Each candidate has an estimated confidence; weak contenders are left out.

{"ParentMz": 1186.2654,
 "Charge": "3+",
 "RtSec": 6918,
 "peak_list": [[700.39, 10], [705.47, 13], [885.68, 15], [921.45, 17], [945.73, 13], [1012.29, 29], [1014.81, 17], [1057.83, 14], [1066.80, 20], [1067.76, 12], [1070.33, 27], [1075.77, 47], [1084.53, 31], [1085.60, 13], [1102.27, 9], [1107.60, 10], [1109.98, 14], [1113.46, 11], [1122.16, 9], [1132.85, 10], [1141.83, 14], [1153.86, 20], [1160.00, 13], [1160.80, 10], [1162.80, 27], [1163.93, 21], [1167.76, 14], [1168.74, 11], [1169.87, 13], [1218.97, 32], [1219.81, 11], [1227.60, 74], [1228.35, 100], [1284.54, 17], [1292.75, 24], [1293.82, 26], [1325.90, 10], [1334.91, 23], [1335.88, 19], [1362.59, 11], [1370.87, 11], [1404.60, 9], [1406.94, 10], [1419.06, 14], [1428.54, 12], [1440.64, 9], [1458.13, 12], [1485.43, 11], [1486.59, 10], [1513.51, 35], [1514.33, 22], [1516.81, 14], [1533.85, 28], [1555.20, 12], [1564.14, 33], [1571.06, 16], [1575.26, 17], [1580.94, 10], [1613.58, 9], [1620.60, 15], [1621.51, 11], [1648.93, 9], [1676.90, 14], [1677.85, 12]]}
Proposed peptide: AASSLTGDNATIPNHKDITDQLDYEGELGIVIGK isolated at M+1
Match confidence: 0.80
Alternatives: AASSLTGDNATIPN(+0.98)HKDITDQLDYEGELGIVIGK (0.10)
Protein's organism: Staphylococcus aureus
Peak labels, taking the likeliest candidate:
885.68,y9+
1012.29,b20++
1014.81,y10+
1075.77,b21++
1084.53,b12-H2O+
1085.60,b12-H2O+ M+1
1122.16,y20++
1132.85,b22++
1218.97,y22-H2O++
1227.60,y22++
1284.54,y23++
1292.75,y12+
1334.91,y24++
1513.51,y28++
1516.81,y14-NH3+
1533.85,y14+
1564.14,y29++
1571.06,b30++
1620.60,y30++ or b31++
1648.93,y15+
1676.90,b32++

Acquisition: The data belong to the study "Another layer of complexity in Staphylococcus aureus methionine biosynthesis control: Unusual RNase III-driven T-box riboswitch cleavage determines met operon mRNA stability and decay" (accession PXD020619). Sample origin: Staphylococcus aureus subsp. aureus str. Newman. Recorded for this sample: strain: Newman; material: cells; medium: chemically defined medium without methionine; treatment: methionine addition after methionine deprivation; dose: 10 mM methionine; time: 60 min after methionine addition; method: Orbitrap Elite, label-free. The proteins had been digested by trypsin. Method used for fragmentation: CID. MS2 resolution: low (0.5 m/z tolerance).